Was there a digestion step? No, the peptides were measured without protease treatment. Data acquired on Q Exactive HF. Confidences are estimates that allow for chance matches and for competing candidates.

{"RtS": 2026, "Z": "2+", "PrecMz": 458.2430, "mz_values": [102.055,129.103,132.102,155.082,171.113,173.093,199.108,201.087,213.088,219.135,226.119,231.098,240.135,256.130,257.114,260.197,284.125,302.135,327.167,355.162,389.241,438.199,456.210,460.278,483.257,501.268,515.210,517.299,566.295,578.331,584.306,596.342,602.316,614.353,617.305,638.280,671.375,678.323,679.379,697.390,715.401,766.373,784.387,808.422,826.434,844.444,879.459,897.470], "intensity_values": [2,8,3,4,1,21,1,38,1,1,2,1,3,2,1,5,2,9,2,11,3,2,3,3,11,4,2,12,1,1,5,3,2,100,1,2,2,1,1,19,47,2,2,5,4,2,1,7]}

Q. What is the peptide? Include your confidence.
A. {"AETPGAEKI": 0.99}

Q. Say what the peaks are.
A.
102.055 immonium E
132.102 y1+
155.082 int. PG
171.113 int. TP-CO
173.093 a2+
199.108 int. TP
201.087 b2+
213.088 int. ET-H2O
226.119 int. PGA
231.098 int. ET
256.130 int. TPG
260.197 y2+
284.125 b3-H2O+
302.135 b3+
327.167 int. TPGA
355.162 int. PGAE
389.241 y3+
438.199 b5-H2O+
456.210 b5+
460.278 y4+
483.257 int. PGAEK
517.299 y5+
596.342 y6-H2O+
614.353 y6+
638.280 b7-H2O+
697.390 y7-H2O+
715.401 y7+
766.373 b8-H2O+
784.387 b8+
826.434 y8-H2O+
844.444 y8+

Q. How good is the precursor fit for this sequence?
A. Theoretical m/z = 458.2427, thus error = +0.6 ppm.

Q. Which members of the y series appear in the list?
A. y1, y2, y3, y4, y5, y6, y7 and y8.

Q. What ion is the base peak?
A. The ion at m/z 614.353 is y6+, corresponding to the last 6 residues (PGAEKI), charge 1+.

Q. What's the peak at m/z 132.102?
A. The peak at m/z 132.102 comes from y1+, that is, the last residue (I), charge 1+.